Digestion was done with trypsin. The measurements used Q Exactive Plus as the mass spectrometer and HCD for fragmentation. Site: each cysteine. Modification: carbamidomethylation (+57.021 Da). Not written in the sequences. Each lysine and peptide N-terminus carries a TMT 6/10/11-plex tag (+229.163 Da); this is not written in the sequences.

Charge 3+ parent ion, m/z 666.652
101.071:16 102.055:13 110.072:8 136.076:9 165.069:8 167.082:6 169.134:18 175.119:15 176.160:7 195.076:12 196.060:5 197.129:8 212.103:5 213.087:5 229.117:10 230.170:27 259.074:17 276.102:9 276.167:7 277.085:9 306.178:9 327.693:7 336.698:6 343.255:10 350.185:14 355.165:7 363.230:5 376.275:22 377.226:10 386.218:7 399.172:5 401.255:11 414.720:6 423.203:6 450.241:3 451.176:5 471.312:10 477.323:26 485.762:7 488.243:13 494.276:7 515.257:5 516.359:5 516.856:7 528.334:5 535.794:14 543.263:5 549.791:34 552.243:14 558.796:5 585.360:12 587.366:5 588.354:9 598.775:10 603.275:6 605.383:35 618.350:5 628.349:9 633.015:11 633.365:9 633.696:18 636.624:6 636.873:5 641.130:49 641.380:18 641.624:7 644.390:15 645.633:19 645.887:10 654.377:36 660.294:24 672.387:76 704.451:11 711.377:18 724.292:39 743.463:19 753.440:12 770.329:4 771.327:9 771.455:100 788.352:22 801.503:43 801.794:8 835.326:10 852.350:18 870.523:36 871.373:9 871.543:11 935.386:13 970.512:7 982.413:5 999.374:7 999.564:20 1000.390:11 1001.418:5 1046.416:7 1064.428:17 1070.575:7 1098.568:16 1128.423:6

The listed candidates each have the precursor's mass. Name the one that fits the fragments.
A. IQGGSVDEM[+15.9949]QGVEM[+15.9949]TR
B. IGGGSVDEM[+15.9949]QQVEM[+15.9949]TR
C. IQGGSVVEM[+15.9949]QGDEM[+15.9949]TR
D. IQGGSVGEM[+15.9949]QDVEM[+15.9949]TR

C fits best. b and y ions matched to peaks: 11 for A, 7 for B, 16 for C and 11 for D.

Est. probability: 0.99
Peak identities: imm Q = 101.071 | imm E = 102.055 | y1+ = 175.119 | y3++ = 212.103 | whole tag = 230.170 | y2+ = 276.167 | b1+ = 343.255 | y3+ = 423.203 | b2+ = 471.312 | y4-CH4SO+ = 488.243 | b3+ = 528.334 | y4+ = 552.243 | b4+ = 585.360 | y5-CH4SO+ = 603.275 | a5+ = 644.390 | b5-H2O+ = 654.377 | y6-CH4SO+ = 660.294 | b5+ = 672.387 | y6+ = 724.292 | a6+ = 743.463 | b6-H2O+ = 753.440 | b6+ = 771.455 | y7-CH4SO+ = 788.352 | y7-NH3+ = 835.326 | y7+ = 852.350 | b7+ = 870.523 | y8-CH4SO+ = 935.386 | b8+ = 999.564 | y9-CH4SO+ = 1064.428 | y9+ = 1128.423